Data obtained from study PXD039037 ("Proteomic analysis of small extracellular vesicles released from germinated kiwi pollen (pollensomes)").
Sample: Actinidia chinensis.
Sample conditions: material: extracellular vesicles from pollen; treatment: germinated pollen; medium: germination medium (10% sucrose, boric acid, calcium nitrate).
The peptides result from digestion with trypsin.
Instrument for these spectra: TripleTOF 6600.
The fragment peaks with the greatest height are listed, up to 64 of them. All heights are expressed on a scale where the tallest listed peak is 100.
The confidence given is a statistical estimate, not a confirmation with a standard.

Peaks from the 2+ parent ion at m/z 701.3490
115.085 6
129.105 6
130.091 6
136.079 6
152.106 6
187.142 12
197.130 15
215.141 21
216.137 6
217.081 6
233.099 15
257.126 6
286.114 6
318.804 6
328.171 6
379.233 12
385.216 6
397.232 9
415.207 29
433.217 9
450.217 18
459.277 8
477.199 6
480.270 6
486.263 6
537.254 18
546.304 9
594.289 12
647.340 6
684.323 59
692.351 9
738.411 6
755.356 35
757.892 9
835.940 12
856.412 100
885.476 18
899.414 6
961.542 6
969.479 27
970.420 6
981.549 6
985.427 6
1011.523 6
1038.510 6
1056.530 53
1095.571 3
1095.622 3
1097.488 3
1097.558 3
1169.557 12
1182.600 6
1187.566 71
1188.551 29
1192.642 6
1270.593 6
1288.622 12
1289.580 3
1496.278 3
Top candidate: LTMSLTAFSSESK (secure, 99%)
Monoisotopic mass: 1400.6857 Da
Mass error: -1.6 ppm
Explained intensity: 71%
Backbone bonds with an ion: 9 of 12
Protein: Exocyst subunit Exo70 family protein (CEY00_Acc05553, A0A2R6RJV9)
Taxon: Actinidia chinensis
Stretches of unproven order: S10-K13
Peak labels:
  187.142 a2
  197.130 b2-H2O
  215.141 b2
  216.137 y2-H2O
  217.081 int SE
  233.099 int TM
  328.171 b3-H2O
  415.207 b4-H2O
  433.217 b4
  450.217 y4
  537.254 y5
  546.304 b5
  594.289 y11^2
  647.340 b6
  684.323 y6
  692.351 parent-H2O^2
  755.356 y7
  856.412 y8
  969.479 y9
  1038.510 y10-H2O
  1056.530 y10
  1169.557 y11-H2O
  1187.566 y11
  1270.593 y12-H2O
  1288.622 y12